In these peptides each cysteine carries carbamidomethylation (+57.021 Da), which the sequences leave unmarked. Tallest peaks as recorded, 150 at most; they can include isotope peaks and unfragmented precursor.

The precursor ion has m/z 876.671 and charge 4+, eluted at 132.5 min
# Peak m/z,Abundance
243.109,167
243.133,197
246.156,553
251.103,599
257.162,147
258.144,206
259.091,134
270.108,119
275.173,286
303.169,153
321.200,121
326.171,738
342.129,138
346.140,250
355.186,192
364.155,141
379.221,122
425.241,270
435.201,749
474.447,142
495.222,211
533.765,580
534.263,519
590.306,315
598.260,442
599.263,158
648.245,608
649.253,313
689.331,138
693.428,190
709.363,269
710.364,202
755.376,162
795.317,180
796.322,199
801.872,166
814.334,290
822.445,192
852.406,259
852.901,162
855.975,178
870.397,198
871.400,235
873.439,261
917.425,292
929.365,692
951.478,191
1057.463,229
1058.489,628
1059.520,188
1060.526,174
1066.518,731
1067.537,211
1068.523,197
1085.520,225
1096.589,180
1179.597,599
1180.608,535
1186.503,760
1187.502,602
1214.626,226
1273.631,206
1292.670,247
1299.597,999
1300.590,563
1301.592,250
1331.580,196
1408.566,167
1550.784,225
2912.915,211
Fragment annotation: {"275.173": "y2", "435.201": "y3", "598.260": "y4", "364.155": "y5^2", "814.334": "y6", "929.365": "y7", "1057.463": "y8", "1186.503": "y9", "1299.597": "y10", "801.872": "y13^2", "852.406": "y14^2", "251.103": "b2", "951.478": "b16^2", "257.162": "y2-H2O", "258.144": "y2-NH3", "796.322": "y6-H2O", "1085.520": "y18-H2O^2", "326.171": "PVE internal", "425.241": "PVEV internal", "495.222": "HLED internal", "709.363": "PVEVFH internal", "599.263": "y4 isotope", "710.364": "PVEVFH internal isotope", "852.901": "y14^2 isotope", "1187.502": "y9 isotope", "1300.590": "y10 isotope", "1301.592": "y10 2nd isotope"}
Candidate: SYPVEVFHLEDIIEETGFVLEKDSEYCQK (confidence 90%)
Share of listed intensity explained: 46%
Cleavages seen: 12 of 28
Protein's organism: Homo sapiens
Measured neutral mass: 3502.655 Da

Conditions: This sample is of Homo sapiens origin. Recorded for this sample: material: cultured cells; fraction: HILIC fraction 12. The peptides result from digestion with trypsin. Fragmentation used: HCD.